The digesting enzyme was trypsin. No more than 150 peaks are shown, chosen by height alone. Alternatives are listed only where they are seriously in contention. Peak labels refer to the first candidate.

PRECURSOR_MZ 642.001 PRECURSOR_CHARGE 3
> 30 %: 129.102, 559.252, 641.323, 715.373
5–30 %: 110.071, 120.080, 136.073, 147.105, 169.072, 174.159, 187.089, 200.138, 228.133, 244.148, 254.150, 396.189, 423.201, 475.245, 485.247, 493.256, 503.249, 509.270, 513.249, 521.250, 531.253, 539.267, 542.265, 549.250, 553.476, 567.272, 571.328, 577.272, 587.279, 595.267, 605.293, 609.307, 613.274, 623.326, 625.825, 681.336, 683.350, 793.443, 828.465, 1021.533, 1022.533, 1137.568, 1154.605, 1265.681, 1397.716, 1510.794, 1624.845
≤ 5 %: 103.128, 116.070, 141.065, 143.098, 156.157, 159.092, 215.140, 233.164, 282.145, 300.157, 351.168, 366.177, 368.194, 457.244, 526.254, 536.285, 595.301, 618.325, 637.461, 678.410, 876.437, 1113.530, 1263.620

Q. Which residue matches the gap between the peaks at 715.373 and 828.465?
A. The gap amounts to 113.092; the matching residue is leucine or isoleucine (L/I) at residue mass 113.084.

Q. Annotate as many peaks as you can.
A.
- y6, 715.37
- y12, 1397.72
- immonium F, 120.08
- y7, 828.47
- y10, 1137.57
- b4-18, 396.19
- y14, 1624.85
- b5-18, 509.27
- immonium H, 110.07
- y13, 1510.79
- y11(2+), 625.83
- internal LDGH, 423.20
- y5, 618.33
- b3-18, 282.15
- b3, 300.16

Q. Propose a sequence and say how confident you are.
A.
1. EGINIFLDGHIPSENLR (0.99)